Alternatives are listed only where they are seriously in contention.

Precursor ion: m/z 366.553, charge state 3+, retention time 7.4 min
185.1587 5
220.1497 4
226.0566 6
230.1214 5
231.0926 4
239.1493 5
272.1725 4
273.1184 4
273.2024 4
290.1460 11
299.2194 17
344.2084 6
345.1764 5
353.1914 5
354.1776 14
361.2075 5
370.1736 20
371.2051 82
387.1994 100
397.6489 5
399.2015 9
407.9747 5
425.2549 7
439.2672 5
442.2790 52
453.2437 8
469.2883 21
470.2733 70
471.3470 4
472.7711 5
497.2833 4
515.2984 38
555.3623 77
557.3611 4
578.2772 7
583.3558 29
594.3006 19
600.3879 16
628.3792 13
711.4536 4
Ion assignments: y2+ (290.15), y3+ (387.20), y4+ (515.30), y5+ (628.38), b3+ (371.21), b4+ (470.27), b5+ (583.36), b6+ (711.45), y2-NH3+ (273.12), y3-NH3+ (370.17), y4-H2O+ (497.28), b2-NH3+ (239.15), b3-H2O+ (353.19), b3-NH3+ (354.18), b4-NH3+ (453.24), a4+ (442.28), a5+ (555.36)
Sequences that fit:
1) VRDVLKPDR	confident, 99%
PTMs: none
Bonds covered: 5 of 8
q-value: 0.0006
Order not shown by the fragments: V1-D3, D8-R9

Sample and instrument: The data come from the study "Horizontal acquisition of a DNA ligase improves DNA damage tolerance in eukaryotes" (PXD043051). The sample under study is from Adineta vaga. Bdelloid rotifer Adineta vaga was exposed to X-ray radiation and its soluble proteome was compared with non-irradiated animals at several times after irradiation. The aim was to find proteins induced by ionizing radiation, such as a horizontally acquired DNA ligase. Sample conditions: material: whole animal soluble protein extract. Cleavage enzyme: trypsin. Acquired on timsTOF Pro.